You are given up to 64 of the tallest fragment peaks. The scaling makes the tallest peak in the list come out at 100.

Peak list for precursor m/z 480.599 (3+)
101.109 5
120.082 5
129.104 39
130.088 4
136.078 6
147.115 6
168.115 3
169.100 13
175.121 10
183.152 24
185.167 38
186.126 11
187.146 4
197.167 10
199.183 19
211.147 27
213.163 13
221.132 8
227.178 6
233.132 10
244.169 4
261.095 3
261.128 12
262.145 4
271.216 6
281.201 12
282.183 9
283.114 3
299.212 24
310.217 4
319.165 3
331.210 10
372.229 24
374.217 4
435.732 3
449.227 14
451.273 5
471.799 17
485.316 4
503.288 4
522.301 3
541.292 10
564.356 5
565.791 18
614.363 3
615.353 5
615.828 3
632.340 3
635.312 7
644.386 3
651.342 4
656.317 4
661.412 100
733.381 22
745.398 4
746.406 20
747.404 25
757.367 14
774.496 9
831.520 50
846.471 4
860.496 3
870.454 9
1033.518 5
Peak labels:
ion	m/z
y1 +R	175.121
y4 +HQT	541.292
y5 +D	656.317
y6 +T	757.367
y7 +I	870.454
y7 2+	435.732
y8 +Y	1033.518
y9 2+ +P	565.791
b2 +PL	211.147
b3 +V	310.217
y4-H2O 2+	262.145
a2	183.152
immonium Y	136.078
Top hit: PLVPYITDHQTR
ID confidence: 99%
Calculated monoisotopic mass: 1438.7569 Da | Share of listed intensity explained: 18% | Bond coverage: 8 of 11 | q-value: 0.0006 | Species: Carnobacterium maltaromaticum | Precursor neutral mass: 1438.775 Da

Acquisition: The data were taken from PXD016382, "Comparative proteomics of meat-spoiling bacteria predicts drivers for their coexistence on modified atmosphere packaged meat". Conditions of this sample: material: bacterial cells; medium: meat simulation medium; time: exponential growth phase. Protease: trypsin. The peptide ions were fragmented by HCD; the mass spectrometer was Q Exactive HF-X.